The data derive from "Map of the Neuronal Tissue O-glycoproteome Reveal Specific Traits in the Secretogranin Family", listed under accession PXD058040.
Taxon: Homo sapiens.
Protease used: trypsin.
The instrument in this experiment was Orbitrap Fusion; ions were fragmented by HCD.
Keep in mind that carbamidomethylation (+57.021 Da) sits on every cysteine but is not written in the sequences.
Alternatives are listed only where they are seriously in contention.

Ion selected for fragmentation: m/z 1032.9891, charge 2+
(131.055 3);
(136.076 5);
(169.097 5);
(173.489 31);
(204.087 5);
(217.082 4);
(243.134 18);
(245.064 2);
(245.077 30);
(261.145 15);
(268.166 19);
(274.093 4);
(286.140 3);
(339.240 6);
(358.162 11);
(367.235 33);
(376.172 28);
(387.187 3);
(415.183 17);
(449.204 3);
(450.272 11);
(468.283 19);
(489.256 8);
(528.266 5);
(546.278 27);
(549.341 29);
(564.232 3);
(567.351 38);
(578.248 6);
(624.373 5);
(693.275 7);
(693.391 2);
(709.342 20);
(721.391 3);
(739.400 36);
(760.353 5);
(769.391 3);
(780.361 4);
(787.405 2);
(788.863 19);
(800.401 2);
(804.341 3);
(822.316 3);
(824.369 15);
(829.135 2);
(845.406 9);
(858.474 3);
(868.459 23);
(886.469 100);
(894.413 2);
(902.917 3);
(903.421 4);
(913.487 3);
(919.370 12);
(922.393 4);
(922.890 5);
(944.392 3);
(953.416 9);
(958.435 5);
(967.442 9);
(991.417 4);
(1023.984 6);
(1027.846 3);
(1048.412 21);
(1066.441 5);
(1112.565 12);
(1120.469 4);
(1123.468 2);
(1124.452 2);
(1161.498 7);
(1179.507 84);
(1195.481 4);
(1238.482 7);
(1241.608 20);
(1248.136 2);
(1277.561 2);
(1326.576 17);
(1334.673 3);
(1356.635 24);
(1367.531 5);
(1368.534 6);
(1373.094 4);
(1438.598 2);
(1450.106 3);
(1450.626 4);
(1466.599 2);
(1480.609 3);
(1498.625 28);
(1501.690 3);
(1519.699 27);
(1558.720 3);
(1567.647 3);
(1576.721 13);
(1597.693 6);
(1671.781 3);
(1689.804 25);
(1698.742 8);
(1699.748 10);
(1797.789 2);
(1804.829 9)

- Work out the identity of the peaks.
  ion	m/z
imm(Y)	136.08
b2	169.10
int. ED-CO	217.08
y2-H2O	243.13
int. ED	245.08
y2	261.15
b3	268.17
int. GLD	286.14
a4	339.24
y3-H2O	358.16
b4	367.24
y3	376.17
int. GLDE	415.18
int. DYGL	449.20
b5-H2O	450.27
b5	468.28
y4	489.26
y5-H2O	528.27
y5	546.28
b6-H2O	549.34
b6	567.35
b7	624.37
y6	709.34
b8-H2O	721.39
b8	739.40
y7	824.37
a9	858.47
b9-H2O	868.46
b9	886.47
y8	953.42
prec-H2O^2	1023.98
b11	1112.57
y10-H2O	1161.50
y10	1179.51
b12	1241.61
y11	1326.58
b13	1356.64
y13-H2O	1480.61
y13	1498.63
b14-H2O	1501.69
b14	1519.70
b15-H2O	1558.72
b15	1576.72
y14	1597.69
b16-H2O	1671.78
b16	1689.80
y15	1698.74
y15 M+1	1699.75
b17	1804.83

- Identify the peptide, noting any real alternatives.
  PAVVTVGDFPEEDYGLDEI
Posterior probability: 99%

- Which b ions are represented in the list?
  b2, b3, b4, b5, b6, b7, b8, b9, b11, b12, b13, b14, b15, b16 and b17.

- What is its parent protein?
  Tubulin-folding cofactor B (TBCB, Q99426), residues 226 to 244.